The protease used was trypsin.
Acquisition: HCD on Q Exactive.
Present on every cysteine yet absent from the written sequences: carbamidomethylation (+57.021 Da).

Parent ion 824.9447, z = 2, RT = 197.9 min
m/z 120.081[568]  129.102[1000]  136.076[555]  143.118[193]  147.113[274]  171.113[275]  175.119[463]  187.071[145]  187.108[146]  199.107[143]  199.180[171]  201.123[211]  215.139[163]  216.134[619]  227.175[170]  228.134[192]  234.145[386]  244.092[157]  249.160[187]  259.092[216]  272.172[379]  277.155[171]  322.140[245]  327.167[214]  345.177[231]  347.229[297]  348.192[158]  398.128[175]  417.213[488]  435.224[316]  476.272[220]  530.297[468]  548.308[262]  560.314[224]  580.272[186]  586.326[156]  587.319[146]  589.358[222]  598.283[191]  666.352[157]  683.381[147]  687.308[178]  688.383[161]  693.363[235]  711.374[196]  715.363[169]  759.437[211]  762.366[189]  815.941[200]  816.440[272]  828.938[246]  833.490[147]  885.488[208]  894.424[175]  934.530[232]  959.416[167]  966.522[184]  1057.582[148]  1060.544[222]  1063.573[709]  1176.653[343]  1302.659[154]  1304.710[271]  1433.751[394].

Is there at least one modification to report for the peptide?
No modifications to list.

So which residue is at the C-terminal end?
Lysine, i.e. K.

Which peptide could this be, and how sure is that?
SKEQIETMLLELSK
How sure: 99%

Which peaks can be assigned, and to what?
129.102  y1-18
1063.573  y9
216.134  b2
1433.751  y12
234.145  y2
1176.653  y10
347.229  y3
147.113  y1
816.440  precursor-17^2
1304.710  y11
934.530  y8
345.177  b3
1060.544  b9
589.358  y5
476.272  y4
327.167  b3-18
815.941  precursor-18^2
715.363  b6
586.326  b5
1302.659  b11
833.490  y7
587.319  b10^2
199.107  b2-17

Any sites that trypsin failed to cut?
1: after K2.

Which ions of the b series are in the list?
b2, b3, b5, b6, b9, b10 and b11.

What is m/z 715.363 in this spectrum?
The peak at m/z 715.363 is assigned to b6, which represents the first 6 residues (SKEQIE), charge 1+.

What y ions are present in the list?
y1, y2, y3, y4, y5, y7, y8, y9, y10, y11 and y12.